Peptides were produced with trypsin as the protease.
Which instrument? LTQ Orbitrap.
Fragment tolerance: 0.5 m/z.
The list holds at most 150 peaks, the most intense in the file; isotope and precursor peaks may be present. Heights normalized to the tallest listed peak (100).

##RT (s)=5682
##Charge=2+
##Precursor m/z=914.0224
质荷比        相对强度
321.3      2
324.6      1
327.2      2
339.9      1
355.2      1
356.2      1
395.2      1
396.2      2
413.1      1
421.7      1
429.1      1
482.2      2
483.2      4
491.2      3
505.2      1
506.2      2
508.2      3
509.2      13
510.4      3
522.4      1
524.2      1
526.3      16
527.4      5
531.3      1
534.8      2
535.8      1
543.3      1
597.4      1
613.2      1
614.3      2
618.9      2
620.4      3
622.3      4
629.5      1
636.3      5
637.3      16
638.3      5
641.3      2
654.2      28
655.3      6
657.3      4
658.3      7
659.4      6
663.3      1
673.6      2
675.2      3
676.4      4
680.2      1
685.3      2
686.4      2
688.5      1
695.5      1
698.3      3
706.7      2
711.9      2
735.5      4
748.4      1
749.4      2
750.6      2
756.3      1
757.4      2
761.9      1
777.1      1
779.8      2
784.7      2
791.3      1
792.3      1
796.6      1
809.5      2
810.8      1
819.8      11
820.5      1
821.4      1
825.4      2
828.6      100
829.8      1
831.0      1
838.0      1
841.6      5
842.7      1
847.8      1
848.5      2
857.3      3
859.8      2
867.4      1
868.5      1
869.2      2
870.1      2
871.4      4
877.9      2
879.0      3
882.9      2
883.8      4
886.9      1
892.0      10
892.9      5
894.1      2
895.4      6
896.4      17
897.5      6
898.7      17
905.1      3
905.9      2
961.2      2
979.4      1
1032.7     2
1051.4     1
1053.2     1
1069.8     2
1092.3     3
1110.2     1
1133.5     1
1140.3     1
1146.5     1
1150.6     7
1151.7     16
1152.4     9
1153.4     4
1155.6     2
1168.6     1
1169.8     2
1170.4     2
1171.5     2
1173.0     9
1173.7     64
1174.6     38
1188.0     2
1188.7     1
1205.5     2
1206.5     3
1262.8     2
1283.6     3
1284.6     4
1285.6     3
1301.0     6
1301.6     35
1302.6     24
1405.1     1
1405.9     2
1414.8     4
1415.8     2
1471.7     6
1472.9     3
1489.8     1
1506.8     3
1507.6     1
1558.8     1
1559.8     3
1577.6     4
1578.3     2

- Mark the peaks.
  y(6) at 622.3, y(7) at 735.5, y(11) at 1173.7, y(12) at 1301.6, y(13) at 1414.8, y(14) at 1471.7, y(16)^2+ at 828.6, b(6) at 526.3, b(7) at 654.2, b(12) at 1205.5, b(15) at 1506.8, b(16) at 1577.6, y(12)-H2O at 1283.6, y(16)-H2O^2+ at 819.8, b(5)-NH3 at 396.2, b(6)-H2O at 508.2, b(6)-NH3 at 509.2, b(7)-H2O at 636.3, b(7)-NH3 at 637.3, b(16)-H2O at 1559.8, p-H2O^2+ at 905.1, b(6)-NH3 isotope at 510.4, b(6) isotope at 527.4, b(7)-NH3 isotope at 638.3, b(7) isotope at 655.3, y(11) isotope at 1174.6, y(12) isotope at 1302.6, y(13) isotope at 1415.8

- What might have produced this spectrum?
  GNPSGIQPDLLISLTAPK[+6.0201] (0.98)

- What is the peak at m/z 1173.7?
  The peak at m/z 1173.7 is y(11): the last 11 residues (PDLLISLTAPK), charge 1+.